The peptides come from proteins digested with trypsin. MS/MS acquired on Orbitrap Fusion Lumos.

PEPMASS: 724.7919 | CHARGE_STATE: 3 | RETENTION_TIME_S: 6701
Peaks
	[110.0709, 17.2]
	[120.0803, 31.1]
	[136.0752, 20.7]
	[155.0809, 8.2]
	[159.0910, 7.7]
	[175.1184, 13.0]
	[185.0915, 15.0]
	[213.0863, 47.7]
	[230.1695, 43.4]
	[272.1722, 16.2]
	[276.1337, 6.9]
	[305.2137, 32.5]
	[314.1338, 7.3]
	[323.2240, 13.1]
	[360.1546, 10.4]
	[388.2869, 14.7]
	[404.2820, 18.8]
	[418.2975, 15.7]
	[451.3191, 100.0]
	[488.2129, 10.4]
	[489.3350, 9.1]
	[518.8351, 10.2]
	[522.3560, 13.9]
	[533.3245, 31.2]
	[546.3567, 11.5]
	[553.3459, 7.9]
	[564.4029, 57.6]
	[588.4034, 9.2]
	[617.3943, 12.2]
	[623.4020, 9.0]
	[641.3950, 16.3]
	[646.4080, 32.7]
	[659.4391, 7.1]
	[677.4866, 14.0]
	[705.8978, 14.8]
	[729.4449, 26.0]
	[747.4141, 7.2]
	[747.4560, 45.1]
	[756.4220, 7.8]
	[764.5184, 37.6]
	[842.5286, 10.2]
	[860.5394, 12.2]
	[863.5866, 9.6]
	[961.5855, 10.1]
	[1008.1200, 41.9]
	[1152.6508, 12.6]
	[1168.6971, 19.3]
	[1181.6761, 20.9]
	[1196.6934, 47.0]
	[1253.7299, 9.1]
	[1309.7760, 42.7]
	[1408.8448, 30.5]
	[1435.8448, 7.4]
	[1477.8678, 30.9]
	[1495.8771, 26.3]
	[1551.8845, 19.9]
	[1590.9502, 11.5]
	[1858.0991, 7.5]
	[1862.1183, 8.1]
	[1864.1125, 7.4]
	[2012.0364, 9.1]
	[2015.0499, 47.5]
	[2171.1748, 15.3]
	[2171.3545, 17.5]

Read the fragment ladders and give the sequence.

With a charge of 3+, the precursor at m/z 724.7919 amounts to 2171.354 Da as a neutral molecule.

We read the y series from the C-terminus, starting from water plus a proton (19.018):
y1 451.3191: +432.3013 = K(+304.21)
y2 564.4029: +113.0838 = L/I
y3 677.4866: +113.0837 = L/I
y4 764.5184: +87.0318 = S
y5 863.5866: +99.0682 = V
y? 1435.8448: +572.2582 = residues left unassigned
Remaining mass between the last y ion and MH+: 736.52 = K(+304.21) with the terminal +304.21

Stepping through the b ions from the N-terminus, beginning from a proton (1.007):
b? 1196.6934: +1195.6861 = residues left unassigned
b? 1309.7760: +113.0826 = L/I
b? 1408.8448: +99.0688 = V
b? 1495.8771: +87.0323 = S
From the last b ion to the whole peptide (MH+, less water): 658.47 = residues left unassigned

From b 1196.6934, y 1435.8448 and the neutral mass: 459.17 = residues left unassigned

Putting the steps together: (tmtpro)-K(tmtpro)<gap 459.17>LVSLLK(tmtpro). This is not a full sequence. Leu and Ile weigh the same, so both are written L.

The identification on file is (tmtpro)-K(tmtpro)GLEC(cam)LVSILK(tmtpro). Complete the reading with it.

- GLEC(cam): calculated 459.179, observed 459.17
Whole peptide: calculated 2171.353 Da, measured 2171.354.

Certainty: secure
Assigned peaks: 451.3191 is y1; 564.4029 is y2; 677.4866 is y3; 764.5184 is y4; 863.5866 is y5; 1435.8448 is y10; 518.8351 is b4 2+; 1196.6934 is b5; 1309.7760 is b6; 1408.8448 is b7; 1495.8771 is b8; 1477.8678 is b8-H2O; 1590.9502 is b9-H2O; 1168.6971 is a5; 305.2137 is whole tag